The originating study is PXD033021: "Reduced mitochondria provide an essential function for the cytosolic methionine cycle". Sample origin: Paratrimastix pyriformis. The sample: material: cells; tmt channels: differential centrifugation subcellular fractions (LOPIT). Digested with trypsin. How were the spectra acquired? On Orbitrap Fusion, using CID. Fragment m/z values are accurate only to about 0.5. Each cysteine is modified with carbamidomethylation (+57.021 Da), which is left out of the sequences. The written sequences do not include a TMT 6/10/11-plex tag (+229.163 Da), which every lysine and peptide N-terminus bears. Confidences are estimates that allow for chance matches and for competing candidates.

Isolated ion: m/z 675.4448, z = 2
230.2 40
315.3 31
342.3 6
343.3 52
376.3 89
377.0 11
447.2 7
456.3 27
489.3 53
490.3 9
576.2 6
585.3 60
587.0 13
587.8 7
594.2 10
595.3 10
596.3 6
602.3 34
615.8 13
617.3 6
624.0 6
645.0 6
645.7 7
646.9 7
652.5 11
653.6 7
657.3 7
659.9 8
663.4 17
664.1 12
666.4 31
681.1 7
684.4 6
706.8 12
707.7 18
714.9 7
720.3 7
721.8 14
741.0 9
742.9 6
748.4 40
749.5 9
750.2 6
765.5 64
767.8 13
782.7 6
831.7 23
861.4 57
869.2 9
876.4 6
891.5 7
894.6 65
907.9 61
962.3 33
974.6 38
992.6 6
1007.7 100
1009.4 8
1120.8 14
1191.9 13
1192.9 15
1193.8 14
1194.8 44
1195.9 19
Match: IIEYLIK
Estimated confidence: 0.99
Not ruled out: none close
Modified residues: only the fixed ones; Molecular formula: C60[13C]8H114N10[15N]2O15; Calculated mass: 1348.8736 Da; Matched intensity: 56%; Bond coverage: 6 of 6; Protein: Formimidoyltransferase-cyclodeaminase (PAPYR_10839, A0ABQ8U6W1); Position in protein: 321-327; Species: Paratrimastix pyriformis; Neutral mass: 1348.875 Da; Order not shown by the fragments: none
Fragment annotation:
a1: 315.3
b1: 343.3
y1: 376.3
b2: 456.3
y2: 489.3
y2 13C: 490.3
b3: 585.3
y3: 602.3
parent-H2O^2: 666.4
b4: 748.4
b4 13C: 749.5
y4: 765.5
b5: 861.4
y5-H2O: 876.4
y5: 894.6
b6: 974.6
y6: 1007.7